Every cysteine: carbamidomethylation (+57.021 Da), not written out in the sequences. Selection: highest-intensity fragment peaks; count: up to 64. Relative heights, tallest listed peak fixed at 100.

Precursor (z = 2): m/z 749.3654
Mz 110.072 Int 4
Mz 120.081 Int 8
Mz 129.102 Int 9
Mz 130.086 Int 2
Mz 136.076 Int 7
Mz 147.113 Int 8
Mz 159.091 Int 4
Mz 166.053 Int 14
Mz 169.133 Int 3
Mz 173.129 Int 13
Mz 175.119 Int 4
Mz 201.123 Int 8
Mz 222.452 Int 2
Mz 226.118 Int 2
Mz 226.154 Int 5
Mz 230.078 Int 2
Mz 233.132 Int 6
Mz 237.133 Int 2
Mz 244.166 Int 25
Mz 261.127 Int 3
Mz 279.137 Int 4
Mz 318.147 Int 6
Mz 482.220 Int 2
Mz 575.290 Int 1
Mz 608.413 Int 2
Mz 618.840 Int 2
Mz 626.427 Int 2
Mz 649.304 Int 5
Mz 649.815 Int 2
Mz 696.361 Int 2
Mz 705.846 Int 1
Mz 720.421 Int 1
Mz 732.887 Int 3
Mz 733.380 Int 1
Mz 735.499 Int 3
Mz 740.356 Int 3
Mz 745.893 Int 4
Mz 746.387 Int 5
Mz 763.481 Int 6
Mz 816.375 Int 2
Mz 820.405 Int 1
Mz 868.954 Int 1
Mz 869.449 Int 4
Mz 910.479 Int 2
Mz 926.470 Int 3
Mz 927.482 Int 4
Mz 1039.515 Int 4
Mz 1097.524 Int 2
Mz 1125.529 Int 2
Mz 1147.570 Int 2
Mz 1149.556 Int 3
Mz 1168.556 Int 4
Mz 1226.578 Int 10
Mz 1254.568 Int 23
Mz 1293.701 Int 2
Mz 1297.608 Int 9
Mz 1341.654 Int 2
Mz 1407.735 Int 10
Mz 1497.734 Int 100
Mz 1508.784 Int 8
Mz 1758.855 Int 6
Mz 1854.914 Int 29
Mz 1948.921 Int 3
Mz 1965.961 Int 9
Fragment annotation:
* 129.10 = y1-H2O
* 130.09 = y1-NH3
* 147.11 = y1
* 173.13 = a2
* 201.12 = b2
* 226.15 = y2-H2O
* 244.17 = y2
* 482.22 = y4
* 649.30 = y11^2
* 705.85 = y12^2
* 740.36 = precursor-H2O^2
* 910.48 = y8
* 1039.52 = y9
* 1168.56 = y10
* 1226.58 = a11
* 1254.57 = b11
* 1297.61 = y11
Proposed sequence: SLEEETTILSEPK with a sodium ion in place of a proton (+21.982 Da) (unlocalised) (confidence 90%)
From protein: GB1/RHD3-type G domain-containing protein (SEY1, A0A8S8ZF01) | Protein positions: 702-714 | Protein's organism: Sordaria macrospora

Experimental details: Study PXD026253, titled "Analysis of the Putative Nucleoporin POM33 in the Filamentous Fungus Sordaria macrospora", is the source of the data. The sample was sourced from Sordaria macrospora. Sample details: material: mycelium; medium: biomalt maize medium (BMM), liquid; time: 3 days growth; extract: anti-TagRFP-T pulldown, in-gel tryptic digest. The digestion used trypsin. Run on Q Exactive HF. Note that fragments of known charge are reported as if singly charged.